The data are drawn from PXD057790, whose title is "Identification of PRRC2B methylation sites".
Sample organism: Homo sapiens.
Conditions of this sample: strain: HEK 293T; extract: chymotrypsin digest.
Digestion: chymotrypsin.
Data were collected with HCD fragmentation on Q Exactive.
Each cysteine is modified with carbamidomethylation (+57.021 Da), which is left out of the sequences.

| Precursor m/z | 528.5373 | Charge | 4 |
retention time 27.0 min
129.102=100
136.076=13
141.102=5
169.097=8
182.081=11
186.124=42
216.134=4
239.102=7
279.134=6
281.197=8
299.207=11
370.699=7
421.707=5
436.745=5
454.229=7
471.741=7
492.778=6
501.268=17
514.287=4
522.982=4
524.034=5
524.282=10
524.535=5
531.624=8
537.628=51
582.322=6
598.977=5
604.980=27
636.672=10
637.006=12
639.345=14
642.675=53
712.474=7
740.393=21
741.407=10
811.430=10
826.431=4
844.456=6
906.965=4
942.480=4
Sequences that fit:
1. GKISDARVVKDMATGKSKGY (prob. 99%)
Modified residues: none; Formula: C90H155N27O29S; Precursor mass error: -0.2 ppm; Bond coverage: 11 of 19; Taxon: Homo sapiens; Measured neutral mass: 2110.120 Da; Residues the ladder does not order: G1-K2, S4-D5, A6-D11, S17-K18
Interpreted peaks:
129.102=100 n/a
136.076=13 immonium Y
141.102=5 b3-H2O++
169.097=8 b2-NH3
182.081=11 y1
186.124=42 b2
216.134=4 int(KS)
239.102=7 y2
279.134=6 n/a
281.197=8 b3-H2O
299.207=11 b3
370.699=7 y7++
421.707=5 n/a
436.745=5 n/a
454.229=7 y4
471.741=7 y9++
492.778=6 n/a
501.268=17 b5
514.287=4 n/a
522.982=4 n/a
524.034=5 parent-H2O++++
524.282=10 parent-NH3++++
524.535=5 parent-NH3++++ 13C
531.624=8 n/a
537.628=51 y15+++
582.322=6 y5
598.977=5 n/a
604.980=27 y17+++
636.672=10 n/a
637.006=12 n/a
639.345=14 y6
642.675=53 y18+++
712.474=7 n/a
740.393=21 y7
741.407=10 n/a
811.430=10 y8
826.431=4 n/a
844.456=6 n/a
906.965=4 y17++
942.480=4 n/a